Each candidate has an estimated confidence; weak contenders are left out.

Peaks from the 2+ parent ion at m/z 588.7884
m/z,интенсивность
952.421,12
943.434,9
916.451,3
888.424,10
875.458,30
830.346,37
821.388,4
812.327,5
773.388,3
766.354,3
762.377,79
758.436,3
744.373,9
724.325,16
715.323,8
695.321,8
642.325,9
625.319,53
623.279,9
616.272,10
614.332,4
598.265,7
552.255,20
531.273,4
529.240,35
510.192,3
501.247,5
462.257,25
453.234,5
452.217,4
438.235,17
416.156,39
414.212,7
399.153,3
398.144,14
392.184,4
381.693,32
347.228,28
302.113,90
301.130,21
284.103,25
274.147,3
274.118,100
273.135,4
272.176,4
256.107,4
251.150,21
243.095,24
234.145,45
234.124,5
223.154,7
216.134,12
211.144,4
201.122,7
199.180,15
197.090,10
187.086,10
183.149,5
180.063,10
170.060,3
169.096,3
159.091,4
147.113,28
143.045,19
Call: DWIHYDISK, probability 99%
Modified residues: none
Elemental formula: C55H77N13O16
Theoretical neutral mass: 1175.5611 Da
Precursor mass error: +1.0 ppm
Intensity explained: 76%
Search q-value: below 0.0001
Protein match: Acetyl-CoA carboxylase biotin carboxyl carrier protein subunit (B9G79_00420, A0A1Z3N3T4)
Location: 33-41
Fragment assignments: y1 = 147.113, y2 = 234.145, y3 = 347.228, y4 = 462.257, y5 = 625.319, y6 = 762.377, y6++ = 381.693, y7 = 875.458, y7++ = 438.235, y8++ = 531.273, b2 = 302.113, b4 = 552.255, b5 = 715.323, b6 = 830.346, b7 = 943.434, y2-H2O = 216.134, y6-H2O = 744.373, b2-H2O = 284.103, b6-H2O = 812.327, a2 = 274.118, internal IS = 201.122, internal IH-CO = 223.154, internal IH = 251.150, internal HY-CO = 273.135, internal HY = 301.130, internal YDI = 392.184, internal IHY = 414.212, internal HYD = 416.156, internal IHYD = 529.240, imm. W = 159.091

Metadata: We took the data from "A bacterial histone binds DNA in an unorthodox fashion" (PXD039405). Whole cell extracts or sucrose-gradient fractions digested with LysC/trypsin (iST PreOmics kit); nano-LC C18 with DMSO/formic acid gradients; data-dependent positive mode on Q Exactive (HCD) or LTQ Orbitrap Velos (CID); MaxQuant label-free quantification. Recorded for this sample: organism: Bdellovibrio bacteriovorus; material: cells; extract: whole cell extract; method: Q Exactive, HCD, 120 min gradient. For digestion, trypsin was used. Fragmented by HCD.